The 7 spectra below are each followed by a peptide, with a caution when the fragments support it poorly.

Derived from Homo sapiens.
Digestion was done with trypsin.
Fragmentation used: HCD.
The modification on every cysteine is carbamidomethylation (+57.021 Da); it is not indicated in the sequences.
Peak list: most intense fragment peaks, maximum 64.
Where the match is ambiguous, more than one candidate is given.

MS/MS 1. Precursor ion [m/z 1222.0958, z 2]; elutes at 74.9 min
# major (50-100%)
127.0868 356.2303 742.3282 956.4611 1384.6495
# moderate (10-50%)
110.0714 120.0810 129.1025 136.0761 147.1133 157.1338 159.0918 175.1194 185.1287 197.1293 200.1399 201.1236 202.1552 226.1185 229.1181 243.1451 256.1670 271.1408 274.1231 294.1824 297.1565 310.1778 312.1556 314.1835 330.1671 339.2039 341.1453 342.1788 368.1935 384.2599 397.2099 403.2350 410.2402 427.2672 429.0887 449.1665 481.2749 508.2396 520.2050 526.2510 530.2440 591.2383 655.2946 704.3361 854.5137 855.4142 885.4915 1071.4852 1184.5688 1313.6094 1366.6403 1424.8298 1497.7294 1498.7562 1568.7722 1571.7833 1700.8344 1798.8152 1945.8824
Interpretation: [Carbamyl]-LAKAAFDDAIAELDTLSEESYK
Confidence: uncertain
Close rivals: LAK[Carbamyl]AAFDDAIAELDTLSEESYK (uncertain)
Source protein: 14-3-3 protein epsilon (YWHAE, P62258); Species: Homo sapiens; Observed mass: 2442.177 Da
Fragment matches for the first candidate: 147.1133 y1 | 310.1778 y2 | 397.2099 y3 | 526.2510 y4 | 655.2946 y5 | 742.3282 y6 | 855.4142 y7 | 956.4611 y8 | 1071.4852 y9 | 1184.5688 y10 | 1313.6094 y11 | 1384.6495 y12 | 1497.7294 y13 | 1568.7722 y14 | 1798.8152 y16 | 1945.8824 y17 | 356.2303 b3 | 427.2672 b4 | 508.2396 y4-18 | 1366.6403 y12-18 | 339.2039 b3-17 | 410.2402 b4-17 | 481.2749 b5-17 | 129.1025 a1 | 200.1399 a2 | 157.1338 internal AI-28 | 185.1287 internal AI | 201.1236 internal LS | 229.1181 internal LD | 256.1670 internal AIA | 312.1556 internal LDT-18 | 330.1671 internal LDT | 449.1665 internal AFDD | 120.0810 F immonium | 136.0761 Y immonium

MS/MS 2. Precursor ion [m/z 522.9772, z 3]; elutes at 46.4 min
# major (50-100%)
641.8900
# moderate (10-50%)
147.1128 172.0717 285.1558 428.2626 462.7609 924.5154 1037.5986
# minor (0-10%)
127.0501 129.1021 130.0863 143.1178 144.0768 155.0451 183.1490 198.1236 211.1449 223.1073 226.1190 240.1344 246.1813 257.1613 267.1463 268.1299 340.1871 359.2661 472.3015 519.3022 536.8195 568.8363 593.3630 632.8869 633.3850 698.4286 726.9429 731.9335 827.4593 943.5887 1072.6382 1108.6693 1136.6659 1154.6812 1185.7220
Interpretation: NGIPLELRTVDLVK
Confidence: secure
Observed mass: 1565.910 Da
Fragment matches: 147.1128 y1 | 246.1813 y2 | 359.2661 y3 | 943.5887 y8 | 472.3015 y8^2+ | 1072.6382 y9 | 536.8195 y9^2+ | 1185.7220 y10 | 593.3630 y10^2+ | 641.8900 y11^2+ | 428.2626 y11^3+ | 698.4286 y12^2+ | 726.9429 y13^2+ | 172.0717 b2 | 285.1558 b3 | 129.1021 y1-18 | 130.0863 y1-17 | 632.8869 y11-18^2+ | 155.0451 b2-17 | 267.1463 b3-18 | 268.1299 b3-17 | 144.0768 a2 | 257.1613 a3 | 183.1490 internal IP-28 | 211.1449 internal IP | 340.1871 internal PLE | 633.3850 y11-18^2+ iso1

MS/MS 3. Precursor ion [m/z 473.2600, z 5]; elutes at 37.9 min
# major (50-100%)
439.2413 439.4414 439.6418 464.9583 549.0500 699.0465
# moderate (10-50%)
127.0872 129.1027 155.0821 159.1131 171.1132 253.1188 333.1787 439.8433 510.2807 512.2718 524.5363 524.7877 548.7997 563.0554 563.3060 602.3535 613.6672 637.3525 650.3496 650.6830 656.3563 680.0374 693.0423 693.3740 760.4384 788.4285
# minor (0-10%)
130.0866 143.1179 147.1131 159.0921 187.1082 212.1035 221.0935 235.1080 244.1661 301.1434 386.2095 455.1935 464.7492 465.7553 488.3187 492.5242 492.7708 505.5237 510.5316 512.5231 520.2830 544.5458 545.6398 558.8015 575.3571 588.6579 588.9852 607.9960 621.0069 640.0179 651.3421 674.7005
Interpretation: LGPGAGAGFGVLRRPRPTPGDGEK
Confidence: probable
Source protein: PHD finger protein 23 (PHF23, Q9BUL5); Species: Homo sapiens; Observed mass: 2361.264 Da
Fragment matches: 147.1131 y1 | 333.1787 y3 | 253.1188 y5^2+ | 545.6398 y15^3+ | 613.6672 y17^3+ | 637.3525 y18^3+ | 656.3563 y19^3+ | 680.0374 y20^3+ | 699.0465 y21^3+ | 439.2413 y22^5+ | 171.1132 b2 | 129.1027 y1-18 | 130.0866 y1-17 | 143.1179 a2 | 439.4414 y22^5+ iso1 | 439.6418 y22^5+ iso2 | 439.8433 y22^5+ iso3

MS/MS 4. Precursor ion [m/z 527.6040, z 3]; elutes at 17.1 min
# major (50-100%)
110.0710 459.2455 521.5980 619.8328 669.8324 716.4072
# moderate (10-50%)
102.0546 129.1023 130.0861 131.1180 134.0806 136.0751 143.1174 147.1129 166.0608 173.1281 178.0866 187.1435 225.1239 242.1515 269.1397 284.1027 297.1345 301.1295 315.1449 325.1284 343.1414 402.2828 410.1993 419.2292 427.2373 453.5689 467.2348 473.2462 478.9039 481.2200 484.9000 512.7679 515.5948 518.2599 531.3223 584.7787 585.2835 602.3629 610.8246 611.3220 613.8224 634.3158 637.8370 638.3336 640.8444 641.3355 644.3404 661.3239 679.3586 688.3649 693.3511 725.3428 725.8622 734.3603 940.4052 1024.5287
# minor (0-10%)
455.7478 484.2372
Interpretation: [Acetyl]-YHTINGHNAEVRK
Confidence: secure
Source protein: Heterogeneous nuclear ribonucleoproteins A2/B1 (HNRNPA2B1, P22626); Species: Homo sapiens; Observed mass: 1579.790 Da
Fragment matches: 147.1129 y1 | 402.2828 y3 | 531.3223 y4 | 602.3629 y5 | 716.4072 y6 | 427.2373 y7^2+ | 455.7478 y8^2+ | 1024.5287 y9 | 512.7679 y9^2+ | 619.8328 y11^2+ | 688.3649 y12^2+ | 459.2455 y12^3+ | 343.1414 b2 | 129.1023 y1-18 | 130.0861 y1-17 | 610.8246 y11-18^2+ | 611.3220 y11-17^2+ | 679.3586 y12-18^2+ | 325.1284 b2-18 | 481.2200 b8-18^2+ | 178.0866 a1 | 315.1449 a2 | 521.5980 precursor-18^3+ | 102.0546 E immonium | 110.0710 H immonium | 136.0751 Y immonium

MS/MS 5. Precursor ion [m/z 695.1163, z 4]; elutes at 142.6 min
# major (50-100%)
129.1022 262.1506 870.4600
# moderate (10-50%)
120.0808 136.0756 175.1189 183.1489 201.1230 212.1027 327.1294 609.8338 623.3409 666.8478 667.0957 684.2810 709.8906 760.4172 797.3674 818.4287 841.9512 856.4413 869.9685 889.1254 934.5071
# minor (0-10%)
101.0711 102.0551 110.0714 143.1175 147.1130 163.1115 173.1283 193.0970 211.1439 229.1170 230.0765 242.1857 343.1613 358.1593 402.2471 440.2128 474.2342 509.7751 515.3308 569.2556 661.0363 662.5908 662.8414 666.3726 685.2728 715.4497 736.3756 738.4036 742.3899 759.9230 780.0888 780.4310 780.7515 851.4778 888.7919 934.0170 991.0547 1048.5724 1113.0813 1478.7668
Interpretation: LPNDLEDLKGYTSLSLFLQRPN[Deamidated]SR
Confidence: secure
Source protein: Laminin subunit alpha-3 (LAMA3, Q16787); Species: Homo sapiens; Observed mass: 2776.436 Da
Fragment matches: 175.1189 y1 | 262.1506 y2 | 474.2342 y4 | 509.7751 y8^2+ | 609.8338 y10^2+ | 666.3726 y11^2+ | 709.8906 y12^2+ | 760.4172 y13^2+ | 841.9512 y14^2+ | 870.4600 y15^2+ | 934.5071 y16^2+ | 623.3409 y16^3+ | 991.0547 y17^2+ | 661.0363 y17^3+ | 1048.5724 y18^2+ | 1113.0813 y19^2+ | 742.3899 y19^3+ | 780.0888 y20^3+ | 818.4287 y21^3+ | 856.4413 y22^3+ | 888.7919 y23^3+ | 666.8478 y23^4+ | 211.1439 b2 | 440.2128 b4 | 797.3674 b7 | 183.1489 a2 | 173.1283 internal SL-28 | 201.1230 internal SL | 212.1027 internal PN | 229.1170 internal DL | 230.0765 internal ND | 242.1857 internal LK | 327.1294 internal PND | 343.1613 internal NDL | 358.1593 internal DLE | 569.2556 internal PNDLE | 684.2810 internal PNDLED | 101.0711 Q immonium | 102.0551 E immonium | 120.0808 F immonium | 136.0756 Y immonium | 667.0957 y23^4+ iso1 | 889.1254 y23^3+ iso1

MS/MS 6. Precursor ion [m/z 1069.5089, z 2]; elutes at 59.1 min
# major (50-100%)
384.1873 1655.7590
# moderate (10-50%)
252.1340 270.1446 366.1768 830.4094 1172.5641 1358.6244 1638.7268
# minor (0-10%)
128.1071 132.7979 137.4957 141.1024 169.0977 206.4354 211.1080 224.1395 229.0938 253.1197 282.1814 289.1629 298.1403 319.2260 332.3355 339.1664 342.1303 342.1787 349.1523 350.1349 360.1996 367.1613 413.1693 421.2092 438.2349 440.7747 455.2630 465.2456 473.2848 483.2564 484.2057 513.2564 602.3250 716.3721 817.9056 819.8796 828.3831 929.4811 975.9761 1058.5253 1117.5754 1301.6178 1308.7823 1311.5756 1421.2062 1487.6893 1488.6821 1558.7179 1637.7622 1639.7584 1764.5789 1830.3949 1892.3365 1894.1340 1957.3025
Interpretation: [Acetyl]-INNVPAEGENEVNNELANR
Confidence: secure
Source protein: CYFIP-related Rac1 interactor B (CYRIB, Q9NUQ9); Species: Homo sapiens; Observed mass: 2137.003 Da
Fragment matches: 289.1629 y2 | 360.1996 y3 | 473.2848 y4 | 602.3250 y5 | 716.3721 y6 | 830.4094 y7 | 929.4811 y8 | 1058.5253 y9 | 1172.5641 y10 | 1301.6178 y11 | 1358.6244 y12 | 1487.6893 y13 | 1558.7179 y14 | 1655.7590 y15 | 828.3831 y15^2+ | 270.1446 b2 | 384.1873 b3 | 483.2564 b4 | 1637.7622 y15-18 | 1638.7268 y15-17 | 819.8796 y15-17^2+ | 252.1340 b2-18 | 253.1197 b2-17 | 366.1768 b3-18 | 367.1613 b3-17 | 465.2456 b4-18 | 128.1071 a1 | 455.2630 a4 | 141.1024 internal PA-28 | 169.0977 internal PA | 229.0938 internal NN | 298.1403 internal PAE | 484.2057 internal PAEGE | 1488.6821 y13 iso1

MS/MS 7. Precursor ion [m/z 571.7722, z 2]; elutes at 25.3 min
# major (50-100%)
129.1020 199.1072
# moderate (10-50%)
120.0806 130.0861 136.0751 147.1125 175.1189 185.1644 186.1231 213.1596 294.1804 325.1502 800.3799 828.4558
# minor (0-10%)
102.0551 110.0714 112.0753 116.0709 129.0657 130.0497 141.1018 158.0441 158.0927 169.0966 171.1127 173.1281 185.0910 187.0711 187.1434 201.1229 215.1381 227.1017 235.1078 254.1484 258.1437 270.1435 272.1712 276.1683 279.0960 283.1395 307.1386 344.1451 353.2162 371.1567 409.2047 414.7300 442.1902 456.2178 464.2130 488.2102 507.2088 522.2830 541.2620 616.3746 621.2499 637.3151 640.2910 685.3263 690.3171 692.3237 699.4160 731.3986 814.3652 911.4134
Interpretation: [Carbamyl]-NGKYDLDFK
Confidence: probable
Source protein: Beta-enolase (ENO3, P13929); Species: Homo sapiens; Observed mass: 1141.530 Da
Fragment matches: 147.1125 y1 | 294.1804 y2 | 409.2047 y3 | 522.2830 y4 | 637.3151 y5 | 800.3799 y6 | 129.1020 y1-18 | 130.0861 y1-17 | 276.1683 y2-18 | 344.1451 internal DLD | 464.2130 internal GKYD | 507.2088 internal YDLD | 120.0806 F immonium | 136.0751 Y immonium